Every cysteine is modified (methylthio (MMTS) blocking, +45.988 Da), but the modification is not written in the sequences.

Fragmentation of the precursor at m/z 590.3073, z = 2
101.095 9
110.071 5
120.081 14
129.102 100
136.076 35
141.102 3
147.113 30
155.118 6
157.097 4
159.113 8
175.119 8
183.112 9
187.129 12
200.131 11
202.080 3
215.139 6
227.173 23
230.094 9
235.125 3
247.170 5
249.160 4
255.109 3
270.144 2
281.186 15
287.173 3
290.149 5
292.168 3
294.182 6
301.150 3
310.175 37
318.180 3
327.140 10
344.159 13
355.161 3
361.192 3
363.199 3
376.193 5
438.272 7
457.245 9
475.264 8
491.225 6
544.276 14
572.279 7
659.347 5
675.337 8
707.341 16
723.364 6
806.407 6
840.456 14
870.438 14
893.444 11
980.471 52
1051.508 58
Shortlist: {"KASSVYSFYK": 0.99}
Formula: C56H82N12O16; Intensity explained: 63%; Cleavages seen: 9 of 9
Peak identities: 120.08 imm F | 129.10 y1-H2O | 136.08 imm Y | 147.11 y1 | 183.11 b2-NH3 | 270.14 b3-NH3 | 287.17 b3 | 292.17 y2-H2O | 310.18 y2 | 457.25 y3 | 544.28 y4 | 707.34 y5 | 723.36 b7 | 806.41 y6 | 870.44 b8 | 893.44 y7 | 980.47 y8 | 1051.51 y9

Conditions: The sample derives from Paramecium triaurelia. Recorded for this sample: strain: 51; material: whole cells; time: about 1.5 h before onset of autogamy; extract: anti-FLAG immunoprecipitation. Protease: trypsin. Data acquired on LTQ Orbitrap Elite.